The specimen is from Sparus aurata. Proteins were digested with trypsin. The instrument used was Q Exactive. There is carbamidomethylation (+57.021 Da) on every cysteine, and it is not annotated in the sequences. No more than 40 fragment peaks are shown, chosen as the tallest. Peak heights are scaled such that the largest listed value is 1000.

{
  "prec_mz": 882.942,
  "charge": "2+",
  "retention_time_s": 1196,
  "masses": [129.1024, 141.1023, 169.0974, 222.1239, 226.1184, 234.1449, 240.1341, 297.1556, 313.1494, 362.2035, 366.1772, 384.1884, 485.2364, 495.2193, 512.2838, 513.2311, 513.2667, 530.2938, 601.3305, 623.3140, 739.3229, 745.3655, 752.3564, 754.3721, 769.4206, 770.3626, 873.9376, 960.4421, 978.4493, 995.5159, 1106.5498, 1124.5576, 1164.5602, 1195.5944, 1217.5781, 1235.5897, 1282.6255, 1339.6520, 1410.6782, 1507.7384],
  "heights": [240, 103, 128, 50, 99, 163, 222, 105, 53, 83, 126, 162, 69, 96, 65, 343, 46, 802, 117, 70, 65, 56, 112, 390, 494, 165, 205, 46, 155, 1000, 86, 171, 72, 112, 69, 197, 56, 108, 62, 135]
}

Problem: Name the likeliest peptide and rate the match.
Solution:
- EKPAGSAEPEPAAPAQSK	confident

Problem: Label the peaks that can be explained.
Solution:
* 129.1024 = y(1)-H2O
* 141.1023 = internal PA-CO
* 169.0974 = internal PA
* 226.1184 = internal PAG
* 234.1449 = y(2)
* 240.1341 = b(2)-H2O
* 297.1556 = internal PAQ
* 313.1494 = internal PAGS
* 362.2035 = y(3)
* 384.1884 = internal PAQS
* 512.2838 = y(5)-H2O
* 513.2311 = internal PAGSAE
* 513.2667 = y(5)-NH3
* 530.2938 = y(5)
* 601.3305 = y(6)
* 623.3140 = b(7)-H2O
* 745.3655 = y(16)-H2O 2+
* 752.3564 = b(8)-H2O
* 754.3721 = y(16) 2+
* 769.4206 = y(8)
* 770.3626 = b(8)
* 873.9376 = p-H2O 2+
* 978.4493 = b(10)-H2O
* 995.5159 = y(10)
* 1106.5498 = y(11)-H2O
* 1124.5576 = y(11)
* 1164.5602 = b(12)
* 1195.5944 = y(12)
* 1217.5781 = b(13)-H2O
* 1235.5897 = b(13)
* 1282.6255 = y(13)
* 1339.6520 = y(14)
* 1410.6782 = y(15)
* 1507.7384 = y(16)

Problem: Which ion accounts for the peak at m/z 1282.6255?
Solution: What appears at m/z 1282.6255 is y(13), namely the last 13 residues (SAEPEPAAPAQSK), charge 1+.

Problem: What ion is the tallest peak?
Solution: Assignment for m/z 995.5159: y(10), i.e. the last 10 residues (PEPAAPAQSK), charge 1+.

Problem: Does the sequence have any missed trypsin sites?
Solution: No.